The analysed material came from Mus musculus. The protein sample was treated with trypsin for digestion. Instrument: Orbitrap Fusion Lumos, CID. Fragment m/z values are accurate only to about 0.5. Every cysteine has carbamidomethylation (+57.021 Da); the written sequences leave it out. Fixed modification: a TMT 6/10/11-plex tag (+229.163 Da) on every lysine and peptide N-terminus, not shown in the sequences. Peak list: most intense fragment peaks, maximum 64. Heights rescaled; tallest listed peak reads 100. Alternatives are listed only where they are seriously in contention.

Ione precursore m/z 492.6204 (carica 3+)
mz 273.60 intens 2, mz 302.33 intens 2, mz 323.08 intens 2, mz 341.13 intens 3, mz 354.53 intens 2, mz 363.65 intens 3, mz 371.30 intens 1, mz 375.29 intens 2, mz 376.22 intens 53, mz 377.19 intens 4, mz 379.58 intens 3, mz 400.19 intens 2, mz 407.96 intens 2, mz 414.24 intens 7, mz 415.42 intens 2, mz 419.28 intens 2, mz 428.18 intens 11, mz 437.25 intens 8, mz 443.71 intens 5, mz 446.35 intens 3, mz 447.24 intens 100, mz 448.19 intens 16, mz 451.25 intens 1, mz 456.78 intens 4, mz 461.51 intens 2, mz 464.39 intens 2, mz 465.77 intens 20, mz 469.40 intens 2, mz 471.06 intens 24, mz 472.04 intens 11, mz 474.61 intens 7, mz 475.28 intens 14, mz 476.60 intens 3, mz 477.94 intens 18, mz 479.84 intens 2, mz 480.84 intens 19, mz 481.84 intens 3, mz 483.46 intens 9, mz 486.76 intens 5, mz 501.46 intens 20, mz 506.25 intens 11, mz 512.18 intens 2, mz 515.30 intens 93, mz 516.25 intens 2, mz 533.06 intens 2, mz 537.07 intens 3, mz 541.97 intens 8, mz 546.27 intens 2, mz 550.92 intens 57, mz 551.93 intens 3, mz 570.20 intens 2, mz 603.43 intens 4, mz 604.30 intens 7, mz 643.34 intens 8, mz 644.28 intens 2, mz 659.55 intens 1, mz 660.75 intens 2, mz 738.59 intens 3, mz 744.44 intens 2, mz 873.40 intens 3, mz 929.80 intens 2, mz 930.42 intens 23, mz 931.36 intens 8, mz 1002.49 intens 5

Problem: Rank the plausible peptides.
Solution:
#1 ALTQDDGVAK (99%)

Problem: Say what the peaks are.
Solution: y1 (376.22) | y1 isotope (377.19) | b2 (414.24) | b2 isotope (415.42) | b6-H2O++ (428.18) | b6++ (437.25) | y2 (447.24) | y2 isotope (448.19) | b7-H2O++ (456.78) | b7++ (465.77) | b8-H2O++ (506.25) | b3 or b8++ (515.30) | b9++ (550.92) | y4 (603.43) | b4 (643.34) | b4 isotope (644.28) | b6 (873.40) | b7 (930.42) | b7 isotope (931.36)

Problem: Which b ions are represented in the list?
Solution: b2, b4, b6, b7 and b9.